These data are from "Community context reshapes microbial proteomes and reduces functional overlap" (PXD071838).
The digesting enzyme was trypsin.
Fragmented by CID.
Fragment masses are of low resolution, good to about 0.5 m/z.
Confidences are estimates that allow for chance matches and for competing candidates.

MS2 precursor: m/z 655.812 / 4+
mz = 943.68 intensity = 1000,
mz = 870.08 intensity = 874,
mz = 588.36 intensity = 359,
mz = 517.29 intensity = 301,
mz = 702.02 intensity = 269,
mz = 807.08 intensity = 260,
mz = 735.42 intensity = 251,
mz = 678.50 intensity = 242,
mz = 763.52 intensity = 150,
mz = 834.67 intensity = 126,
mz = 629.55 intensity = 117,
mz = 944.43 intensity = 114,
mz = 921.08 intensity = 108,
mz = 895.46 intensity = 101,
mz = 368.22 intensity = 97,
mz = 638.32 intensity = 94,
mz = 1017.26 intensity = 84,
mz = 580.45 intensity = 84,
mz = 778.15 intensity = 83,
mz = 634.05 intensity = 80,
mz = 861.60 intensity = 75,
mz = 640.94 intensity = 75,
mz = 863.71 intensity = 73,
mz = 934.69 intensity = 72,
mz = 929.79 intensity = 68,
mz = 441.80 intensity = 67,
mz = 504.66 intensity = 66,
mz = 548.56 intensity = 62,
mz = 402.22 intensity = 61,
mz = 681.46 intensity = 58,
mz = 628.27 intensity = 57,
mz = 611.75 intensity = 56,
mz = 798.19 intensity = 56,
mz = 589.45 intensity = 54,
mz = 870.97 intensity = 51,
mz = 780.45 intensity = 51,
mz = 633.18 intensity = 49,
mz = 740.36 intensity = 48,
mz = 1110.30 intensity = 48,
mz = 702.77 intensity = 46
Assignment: DHVSEIVDISDADRDAFFADINR
Confidence: very high
Theoretical neutral mass: 2619.2201 Da | Matched intensity: 78% | Cleavages seen: 12 of 22 | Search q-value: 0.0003 | Observed mass: 2619.219 Da
Peak annotations: [(368.22, "y6++"), (402.22, "y3"), (517.29, "y4"), (548.56, "b10++"), (580.45, "b16+++"), (588.36, "y5"), (589.45, "y5 M+1"), (629.55, "b17+++"), (678.50, "b18+++"), (681.46, "b6"), (735.42, "y6"), (763.52, "y13++"), (778.15, "b21+++"), (780.45, "b7"), (807.08, "y14++"), (834.67, "b15++"), (863.71, "y15++"), (870.08, "b16++"), (895.46, "b8"), (921.08, "y16++"), (943.68, "b17++"), (1017.26, "b18++"), (1110.30, "b20++")]